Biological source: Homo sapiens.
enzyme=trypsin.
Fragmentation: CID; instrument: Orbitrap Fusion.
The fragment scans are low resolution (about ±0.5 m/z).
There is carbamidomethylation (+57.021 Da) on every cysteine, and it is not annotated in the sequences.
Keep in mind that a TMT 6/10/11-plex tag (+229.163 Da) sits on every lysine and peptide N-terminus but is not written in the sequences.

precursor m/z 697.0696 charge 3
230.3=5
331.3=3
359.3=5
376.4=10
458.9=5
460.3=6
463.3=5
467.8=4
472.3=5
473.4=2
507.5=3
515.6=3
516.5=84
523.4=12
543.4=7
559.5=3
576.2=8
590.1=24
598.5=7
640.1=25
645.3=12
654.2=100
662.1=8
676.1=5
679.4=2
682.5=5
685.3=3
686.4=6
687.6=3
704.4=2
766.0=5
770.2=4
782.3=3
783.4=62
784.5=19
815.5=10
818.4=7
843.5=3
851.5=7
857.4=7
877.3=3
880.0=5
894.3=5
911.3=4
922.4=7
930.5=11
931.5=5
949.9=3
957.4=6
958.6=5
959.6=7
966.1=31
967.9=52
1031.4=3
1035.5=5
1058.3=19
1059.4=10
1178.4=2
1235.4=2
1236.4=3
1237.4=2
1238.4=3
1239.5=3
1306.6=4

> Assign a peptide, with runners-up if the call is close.
TEVKDFQPYFK (confidence 99%)

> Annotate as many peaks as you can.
{"b1": 331.3, "y1-NH3": 359.3, "y1": 376.4, "b4++": 458.9, "b2": 460.3, "b5++": 516.5, "y2": 523.4, "b3": 559.5, "b6++": 590.1, "b7-NH3++ or b7-H2O++": 645.3, "b7++": 654.2, "y3": 686.4, "y8++": 766.0, "y4": 783.4, "y4 M+1": 784.5, "y9++": 815.5, "y10++": 880.0}